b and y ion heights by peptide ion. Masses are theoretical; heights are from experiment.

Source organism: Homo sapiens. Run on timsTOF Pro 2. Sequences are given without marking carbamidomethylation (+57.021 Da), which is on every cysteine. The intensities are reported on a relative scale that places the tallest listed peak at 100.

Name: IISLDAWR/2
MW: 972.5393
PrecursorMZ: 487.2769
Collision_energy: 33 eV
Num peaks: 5
432.235 65 y3
547.262 99 y4
660.346 100 y5
747.378 51 y6
860.462 55 y7

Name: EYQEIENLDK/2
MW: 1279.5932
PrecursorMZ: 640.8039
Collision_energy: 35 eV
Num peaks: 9
262.140 43 y2
375.224 31 y3
421.172 53 b3
489.267 34 y4
550.214 82 b4
618.309 92 y5
731.393 82 y6
860.436 64 y7
988.495 100 y8

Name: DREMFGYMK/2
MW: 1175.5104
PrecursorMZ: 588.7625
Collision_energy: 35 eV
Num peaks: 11
272.135 12 b2
278.153 32 y2
401.178 33 b3
498.238 23 y4
532.218 42 b4
645.307 52 y5
679.287 26 b5
736.308 100 b6
776.347 24 y6
899.372 53 b7
1030.412 16 b8

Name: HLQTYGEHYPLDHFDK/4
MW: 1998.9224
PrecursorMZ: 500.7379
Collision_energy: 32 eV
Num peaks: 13
251.150 89 b2
262.140 57 y2
379.209 74 b3
409.208 80 y3
436.219 100 y7^2
546.267 75 y4
661.294 26 y5
727.839 66 b12^2
774.378 68 y6
829.384 82 b7
871.431 59 y7
966.443 25 b8
1034.494 85 y8

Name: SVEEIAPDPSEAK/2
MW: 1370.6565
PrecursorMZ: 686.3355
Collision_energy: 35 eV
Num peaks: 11
434.225 19 y4
445.193 52 b4
531.277 100 y5
558.277 51 b5
629.314 37 b6
726.367 41 b7
743.357 74 y7
814.394 25 y8
927.478 59 y9
1056.521 25 y10
1185.563 32 y11

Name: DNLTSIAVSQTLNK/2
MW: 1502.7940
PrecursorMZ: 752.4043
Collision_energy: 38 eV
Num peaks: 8
343.161 100 b3
444.209 67 b4
475.287 44 y4
603.346 41 y5
690.378 71 y6
789.446 34 y7
860.484 59 y8
1060.600 30 y10

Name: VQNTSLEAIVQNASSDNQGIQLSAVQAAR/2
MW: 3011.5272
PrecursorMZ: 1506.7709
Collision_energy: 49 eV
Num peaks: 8
317.193 100 y3
443.225 64 b4
445.252 52 y4
615.357 26 y6
943.532 26 y9
956.505 48 b9
1113.637 20 y11
1297.675 34 b12

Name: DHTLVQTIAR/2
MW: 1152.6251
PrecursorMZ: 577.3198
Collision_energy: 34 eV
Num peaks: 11
253.093 28 b2
354.141 37 b3
460.288 29 y4
467.225 80 b4
566.293 48 b5
588.346 86 y5
687.415 69 y6
694.352 31 b6
800.499 80 y7
901.547 100 y8
979.521 32 b9

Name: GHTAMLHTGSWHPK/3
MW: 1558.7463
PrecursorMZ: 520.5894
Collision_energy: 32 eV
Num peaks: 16
244.166 33 y2
296.135 100 b3
306.152 44 b6^2
367.172 70 b4
374.682 52 b7^2
381.224 15 y3
498.213 27 b5
611.297 43 b6
654.336 40 y5
683.340 33 y12^2
707.328 28 b13^2
711.357 29 y6
748.356 14 b7
812.405 32 y7
949.464 10 y8
1062.548 13 y9

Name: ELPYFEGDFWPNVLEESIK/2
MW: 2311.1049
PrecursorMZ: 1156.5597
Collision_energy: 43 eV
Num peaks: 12
605.314 89 y5
650.318 100 b5
718.398 42 y6
779.361 56 b6
817.467 44 y7
836.383 74 b7
951.409 74 b8
1028.562 97 y9
1214.642 85 y10
1284.557 42 b10
1361.710 44 y11
1594.721 56 b13

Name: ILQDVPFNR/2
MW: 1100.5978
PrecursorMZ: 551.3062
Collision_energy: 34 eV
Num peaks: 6
436.230 81 y3
533.283 100 y4
632.352 71 y5
747.378 65 y6
875.437 100 y7
988.521 58 y8

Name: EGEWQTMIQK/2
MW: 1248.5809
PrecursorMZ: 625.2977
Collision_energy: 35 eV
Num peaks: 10
316.114 48 b3
388.255 71 y3
502.193 44 b4
519.296 100 y4
620.344 68 y5
630.252 37 b5
731.299 54 b6
748.402 81 y6
934.482 71 y7
1063.524 38 y8

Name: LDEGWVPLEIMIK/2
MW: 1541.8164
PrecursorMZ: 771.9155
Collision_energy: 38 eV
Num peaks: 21
229.118 7 b2
260.197 5 y2
358.161 10 b3
391.237 8 y3
415.182 3 b4
504.321 4 y4
601.262 19 b5
633.364 6 y5
700.330 23 b6
746.448 9 y6
797.383 3 b7
843.501 100 y7
910.467 1 b8
942.569 25 y8
1039.510 2 b9
1128.649 6 y9
1152.594 2 b10
1185.670 4 y10
1283.634 1 b11
1314.713 5 y11
1429.740 2 y12